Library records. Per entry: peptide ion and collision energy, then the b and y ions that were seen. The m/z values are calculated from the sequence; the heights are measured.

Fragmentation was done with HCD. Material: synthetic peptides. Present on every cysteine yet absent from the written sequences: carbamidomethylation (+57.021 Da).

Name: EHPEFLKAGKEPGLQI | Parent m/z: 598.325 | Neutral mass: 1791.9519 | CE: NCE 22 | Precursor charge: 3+
             m/z    intensity (%)       assignment
         763.932              100            y14^2
         267.109               61               b2
         260.160                7               y2
         767.407                7            b14^2
         831.436                7            b15^2
         912.515                6               y9
         132.102                5               y1
         527.319                5               y5
         753.357                5               b6
         841.478                4               y8
         476.748                3             b8^2
         520.809                3            y10^2
         456.761                2             y9^2
         633.828                2            b11^2
         640.273                2               b5
         650.885                2            y12^2
         715.406                2            y13^2
         881.452                1               b7
//

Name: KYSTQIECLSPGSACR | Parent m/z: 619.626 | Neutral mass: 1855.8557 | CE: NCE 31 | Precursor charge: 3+
             m/z    intensity (%)       assignment
         647.293              100               y6
         324.150               39             y6^2
         734.325               28               y7
         550.240               25               y5
         850.430               12               b7
        1010.461               12               b8
         721.388               10               b6
         608.304                9               b5
         493.219                6               y4
         847.409                6               y8
         175.119                5               y1
         367.666                5             y7^2
        1007.440                4               y9
         605.792                3            b10^2
        1123.545                3               b9
        1210.577                3              b10
         361.198                2             b6^2
         406.187                2               y3
         425.719                2             b7^2
         505.734                2             b8^2
         292.166                1               b2
         379.198                1               b3
        1136.482                1              y10
//

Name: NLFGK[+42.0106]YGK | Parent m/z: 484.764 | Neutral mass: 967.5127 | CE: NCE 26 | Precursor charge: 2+
             m/z    intensity (%)       assignment
         741.393              100               y6
         594.325               40               y5
         228.134               26               b2
         375.203               15               b3
         367.198               10               y3
         371.200                6             y6^2
         204.134                3               y2
         427.742                3             y7^2
         537.303                3               y4
         854.477                2               y7
         147.113                1               y1
//

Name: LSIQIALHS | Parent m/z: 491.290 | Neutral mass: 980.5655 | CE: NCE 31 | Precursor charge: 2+
             m/z    intensity (%)       assignment
         356.193              100               y3
         201.123               84               b2
         668.373               82               y6
         540.314               76               y5
         868.489               73               y8
         427.230               60               y4
         781.457               46               y7
//

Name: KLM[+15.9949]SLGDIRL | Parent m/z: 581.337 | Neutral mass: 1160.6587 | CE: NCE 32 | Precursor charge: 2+
             m/z    intensity (%)       assignment
         401.287              100               y3
         761.386               33               b7
         773.452               28               y7
         920.487               25               y8
         573.336               20               y5
         288.203               19               y2
        1033.571               13               y9
         686.420               10               y6
         242.186                6               b2
         389.222                4               b3
         515.789                4             b9^2
         589.338                4               b5
         460.747                3             y8^2
         476.254                1               b4
         517.289                1             y9^2
//

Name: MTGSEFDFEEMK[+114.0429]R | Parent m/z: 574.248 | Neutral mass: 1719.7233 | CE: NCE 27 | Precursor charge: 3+
             m/z    intensity (%)       assignment
         677.340              100               y4
         806.383               87               y5
         795.349               69            y12^2
        1068.478               59               y7
         744.825               58            y11^2
         953.451               55               y6
         548.297               53               y3
         233.095               40               b2
         768.287               37               b7
        1215.546               30               y8
         417.257               27               y2
         608.277               27             y8^2
         175.119               24               y1
         477.229               19             y6^2
         716.314               18            y10^2
         506.192                9               b5
         653.260                7               b6
         915.355                7               b8
         672.798                6             y9^2
         534.743                5             y7^2
        1344.589                5               y9
         274.652                4             y3^2
         377.149                4               b4
        1044.398                4               b9
//

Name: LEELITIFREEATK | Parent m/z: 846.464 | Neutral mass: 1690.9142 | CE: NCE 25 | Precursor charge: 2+
             m/z    intensity (%)       assignment
        1094.584              100               y9
         725.401               56            y12^2
         372.177               50               b3
         485.261               47               b4
        1207.668               45              y10
         243.134               38               b2
         880.452               36               y7
         248.160               27               y2
         319.198               26               y3
         660.880               26            y11^2
         993.536               23               y8
        1444.768               23              b12
        1373.731               22              b11
         147.113               20               y1
         789.922               20            y13^2
         733.384               16               y6
         598.345               15               b5
        1545.816               15              b13
        1449.795               13              y12
        1320.752               12              y11
         699.392               10               b6
        1244.688               10              b10
         604.338                9            y10^2
        1115.646                9               b9
         448.240                5               y4
         577.283                5               y5
         547.796                3             y9^2
         812.476                3               b7
//

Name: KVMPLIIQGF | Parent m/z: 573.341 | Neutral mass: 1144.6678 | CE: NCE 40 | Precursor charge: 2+
             m/z    intensity (%)       assignment
         166.086              100               y1
         682.432               54               b6
         223.108               49               y2
         359.211               32               b3
         569.348               32               b5
         795.516               11               b7
         351.166               10               y3
         456.264                6               b4
         228.171                5               b2
         464.250                3               y4
         787.471                2               y7
         923.575                2               b8
//